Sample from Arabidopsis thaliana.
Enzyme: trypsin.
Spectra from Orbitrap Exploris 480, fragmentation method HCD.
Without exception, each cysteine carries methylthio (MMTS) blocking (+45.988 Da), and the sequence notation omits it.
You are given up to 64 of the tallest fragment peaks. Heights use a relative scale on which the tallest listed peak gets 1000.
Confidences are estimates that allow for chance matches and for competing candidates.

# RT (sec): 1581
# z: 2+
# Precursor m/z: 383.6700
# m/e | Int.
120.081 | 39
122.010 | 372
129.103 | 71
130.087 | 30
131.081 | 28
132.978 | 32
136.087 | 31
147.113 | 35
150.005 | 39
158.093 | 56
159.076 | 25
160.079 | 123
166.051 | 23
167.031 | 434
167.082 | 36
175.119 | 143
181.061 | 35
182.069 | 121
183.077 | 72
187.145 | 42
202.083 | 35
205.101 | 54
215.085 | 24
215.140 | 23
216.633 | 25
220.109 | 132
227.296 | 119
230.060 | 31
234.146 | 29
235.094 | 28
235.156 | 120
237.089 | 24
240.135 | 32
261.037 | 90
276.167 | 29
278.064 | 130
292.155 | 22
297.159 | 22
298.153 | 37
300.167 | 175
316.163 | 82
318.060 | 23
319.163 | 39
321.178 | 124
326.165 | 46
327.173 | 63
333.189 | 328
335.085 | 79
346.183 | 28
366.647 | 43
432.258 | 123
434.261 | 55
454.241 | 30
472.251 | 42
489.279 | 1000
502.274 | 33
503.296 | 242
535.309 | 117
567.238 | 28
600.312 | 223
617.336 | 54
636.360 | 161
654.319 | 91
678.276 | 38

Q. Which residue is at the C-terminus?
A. R, arginine.

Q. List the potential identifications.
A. CQGVGTR (almost certain)

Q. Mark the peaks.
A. 122.010 [a1] | 131.081 [int GT-CO] | 158.093 [y1-NH3] | 159.076 [int GT] | 175.119 [y1] | 216.633 [y4^2] | 261.037 [b2-NH3] | 276.167 [y2] | 278.064 [b2] | 300.167 [y6-H2O^2] | 316.163 [y3-NH3] | 318.060 [b3-NH3] | 333.189 [y3] | 335.085 [b3] | 432.258 [y4] | 472.251 [y5-NH3] | 489.279 [y5] | 600.312 [y6-NH3] | 617.336 [y6]

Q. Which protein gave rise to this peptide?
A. ABC transporter G family member 29 (ABCG29, Q94A18), residues 248 to 254; the same sequence is also encoded elsewhere (other genes: 10).